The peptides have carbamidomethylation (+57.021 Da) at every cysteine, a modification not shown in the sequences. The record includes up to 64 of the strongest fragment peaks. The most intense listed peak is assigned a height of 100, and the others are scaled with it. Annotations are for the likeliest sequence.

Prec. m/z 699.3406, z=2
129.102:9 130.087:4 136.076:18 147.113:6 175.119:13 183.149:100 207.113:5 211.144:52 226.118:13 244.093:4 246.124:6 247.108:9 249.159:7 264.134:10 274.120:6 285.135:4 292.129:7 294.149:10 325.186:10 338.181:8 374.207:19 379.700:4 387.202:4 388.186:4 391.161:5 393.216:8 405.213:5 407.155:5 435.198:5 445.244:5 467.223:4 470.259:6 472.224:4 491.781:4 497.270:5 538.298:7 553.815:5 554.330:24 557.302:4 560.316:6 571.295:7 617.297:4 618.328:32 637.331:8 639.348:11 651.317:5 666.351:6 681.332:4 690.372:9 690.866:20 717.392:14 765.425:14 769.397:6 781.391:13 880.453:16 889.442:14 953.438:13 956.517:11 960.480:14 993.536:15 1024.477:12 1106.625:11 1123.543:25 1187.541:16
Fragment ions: [(147.113, "y1 +K"), (294.149, "y2 +M(+15.99)"), (393.216, "y3 +V"), (618.328, "y5 +PQ"), (781.391, "y6 +Y"), (953.438, "y8 +GD"), (1024.477, "y9 +A"), (1187.541, "y10 +Y"), (211.144, "b2 +PI"), (374.207, "b3 +Y"), (445.244, "b4 +A"), (617.297, "b6 +GD"), (129.102, "y1-H2O"), (130.087, "y1-NH3"), (554.330, "y5-CH4SO"), (717.392, "y6-CH4SO"), (889.442, "y8-CH4SO"), (960.480, "y9-CH4SO"), (1123.543, "y10-CH4SO"), (183.149, "a2"), (226.118, "internal PQ"), (244.093, "internal AGD"), (292.129, "internal YAG"), (325.186, "internal PQV"), (405.213, "internal IYAG"), (407.155, "internal YAGD"), (472.224, "internal PQVM(+15.99)"), (136.076, "immonium Y")]
Best hit: PIYAGDYPQVM(+15.99)K
P(correct): 0.99
Mods: oxidation on M11
Chemical formula: C64H96N14O19S
Theoretical neutral mass: 1396.6697 Da
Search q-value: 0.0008
Protein match: Lactase-like protein (LCTL, Q6UWM7)
Peptide ends: one end was not made by the enzyme
Order not fixed by the main ion series: P1-I2, G5-D6, P8-Q9

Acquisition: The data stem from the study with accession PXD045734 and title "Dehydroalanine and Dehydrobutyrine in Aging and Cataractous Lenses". Sampled organism(s): Homo sapiens. Recorded for this sample: material: lens fiber cells; extract: urea-insoluble fraction. Protease for the digest: trypsin. These are HCD spectra acquired on Q Exactive.